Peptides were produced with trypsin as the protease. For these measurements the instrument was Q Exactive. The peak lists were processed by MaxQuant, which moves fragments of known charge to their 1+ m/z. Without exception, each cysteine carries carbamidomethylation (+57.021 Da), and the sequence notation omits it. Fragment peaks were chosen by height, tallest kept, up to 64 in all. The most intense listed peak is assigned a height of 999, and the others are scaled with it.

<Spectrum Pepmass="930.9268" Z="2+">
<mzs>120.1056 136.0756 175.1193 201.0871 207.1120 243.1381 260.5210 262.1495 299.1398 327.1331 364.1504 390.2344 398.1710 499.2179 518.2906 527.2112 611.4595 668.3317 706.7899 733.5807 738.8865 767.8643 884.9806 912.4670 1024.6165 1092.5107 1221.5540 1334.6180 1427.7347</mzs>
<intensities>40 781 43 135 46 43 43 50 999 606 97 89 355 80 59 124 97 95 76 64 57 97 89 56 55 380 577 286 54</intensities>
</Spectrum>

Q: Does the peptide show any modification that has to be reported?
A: No, nothing to report.

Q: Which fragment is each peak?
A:
390.2344 → y3
518.2906 → y4
1092.5107 → y9
1221.5540 → y10
767.8643 → y13^2
327.1331 → b2
398.1710 → b3
527.2112 → b4
299.1398 → a2
499.2179 → a4
201.0871 → AE internal
364.1504 → YAE internal
136.0756 → Imm-Y

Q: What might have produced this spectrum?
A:
1. YYAEIETNTEEQKDK: confident, 99%

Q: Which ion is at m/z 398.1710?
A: For m/z 398.1710, the assignment is b3: the first 3 residues (YYA), charge 1+.

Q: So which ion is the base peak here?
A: That peak, m/z 299.1398, is a2: the first 2 residues (YY), charge 1+, minus CO.

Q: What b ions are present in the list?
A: b2, b3 and b4.

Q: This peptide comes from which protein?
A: 14-3-3-like protein, putative (Tb11.02.4700, Q384Y3), residues 136 to 150.